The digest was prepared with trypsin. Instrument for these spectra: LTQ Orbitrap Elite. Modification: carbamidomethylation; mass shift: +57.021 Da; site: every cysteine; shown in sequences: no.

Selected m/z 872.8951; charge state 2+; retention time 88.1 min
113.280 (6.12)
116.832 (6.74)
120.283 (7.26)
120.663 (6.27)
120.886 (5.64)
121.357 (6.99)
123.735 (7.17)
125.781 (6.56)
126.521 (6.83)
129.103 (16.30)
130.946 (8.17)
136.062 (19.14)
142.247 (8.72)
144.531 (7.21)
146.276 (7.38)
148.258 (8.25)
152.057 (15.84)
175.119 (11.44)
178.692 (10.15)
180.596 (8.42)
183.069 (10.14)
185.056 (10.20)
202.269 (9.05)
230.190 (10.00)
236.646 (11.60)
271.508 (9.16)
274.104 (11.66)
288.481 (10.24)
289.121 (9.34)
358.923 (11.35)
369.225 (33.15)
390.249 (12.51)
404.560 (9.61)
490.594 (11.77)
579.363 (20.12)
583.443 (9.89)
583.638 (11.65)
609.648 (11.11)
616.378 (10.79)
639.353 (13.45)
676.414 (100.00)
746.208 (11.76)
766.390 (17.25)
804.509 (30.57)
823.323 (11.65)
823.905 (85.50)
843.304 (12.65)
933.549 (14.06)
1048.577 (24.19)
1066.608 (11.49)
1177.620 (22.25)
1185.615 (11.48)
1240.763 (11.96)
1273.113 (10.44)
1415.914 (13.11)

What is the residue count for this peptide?
15 residues long.

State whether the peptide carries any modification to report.
Yes, namely phosphorylation on S3.

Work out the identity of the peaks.
676.41 (y6), 823.91 (p-H3PO4 2+), 369.23 (y3), 804.51 (y7), 1048.58 (y9), 1177.62 (y10), 579.36 (y5), 766.39 (y14-H3PO4 2+), 933.55 (y8), 843.30 (b8-H3PO4), 175.12 (y1)

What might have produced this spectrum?
DAS[Phospho]DVEDEKPPLPPR
Certainty: 99%

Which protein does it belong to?
Phosphatidylinositol 3,4,5-trisphosphate 5-phosphatase 2 (Inppl1, Q6P549), residues 130 to 144.

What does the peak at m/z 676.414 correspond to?
m/z 676.414: y6, the last 6 residues (PPLPPR), charge 1+.

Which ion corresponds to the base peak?
m/z 676.414 is labelled y6, which refers to the last 6 residues (PPLPPR), charge 1+.